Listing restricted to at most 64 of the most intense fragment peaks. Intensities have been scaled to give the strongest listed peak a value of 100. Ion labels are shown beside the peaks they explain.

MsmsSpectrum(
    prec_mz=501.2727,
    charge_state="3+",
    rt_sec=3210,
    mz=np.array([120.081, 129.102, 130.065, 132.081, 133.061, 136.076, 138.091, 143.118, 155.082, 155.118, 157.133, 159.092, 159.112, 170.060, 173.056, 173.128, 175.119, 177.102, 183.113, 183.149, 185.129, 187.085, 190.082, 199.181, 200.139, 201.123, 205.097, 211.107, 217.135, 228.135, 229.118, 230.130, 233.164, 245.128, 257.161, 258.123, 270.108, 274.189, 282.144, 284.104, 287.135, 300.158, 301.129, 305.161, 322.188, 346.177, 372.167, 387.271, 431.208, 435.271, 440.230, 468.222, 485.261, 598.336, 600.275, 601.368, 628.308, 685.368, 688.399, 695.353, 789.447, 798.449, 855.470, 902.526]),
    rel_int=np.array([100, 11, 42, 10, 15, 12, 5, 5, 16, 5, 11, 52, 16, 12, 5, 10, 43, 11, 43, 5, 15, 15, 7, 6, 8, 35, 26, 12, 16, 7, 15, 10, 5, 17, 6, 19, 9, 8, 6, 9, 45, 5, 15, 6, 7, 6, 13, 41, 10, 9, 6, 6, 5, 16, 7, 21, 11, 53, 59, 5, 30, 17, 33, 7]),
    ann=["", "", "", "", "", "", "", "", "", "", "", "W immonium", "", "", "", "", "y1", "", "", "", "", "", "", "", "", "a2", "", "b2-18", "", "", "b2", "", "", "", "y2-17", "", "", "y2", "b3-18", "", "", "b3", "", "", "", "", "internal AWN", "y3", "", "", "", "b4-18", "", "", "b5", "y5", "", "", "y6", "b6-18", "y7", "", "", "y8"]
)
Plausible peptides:
1. EVAWNLTSVDLVR | 99%
Modified residues: none | Monoisotopic mass: 1500.7936 Da | Precursor error: +1.7 ppm | Bond coverage: 9 of 12 | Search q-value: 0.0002 | Order not shown by the fragments: E1-V2, W4-N5, V9-D10

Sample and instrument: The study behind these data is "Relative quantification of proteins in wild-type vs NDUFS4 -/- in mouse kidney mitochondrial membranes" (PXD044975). Sample from Mus musculus. Sample details: material: kidney mitochondrial membranes; genotype: wild type; health: healthy; time: age 4-5 weeks. The digestion used trypsin. For these measurements the instrument was Q Exactive HF and fragmentation was done by HCD.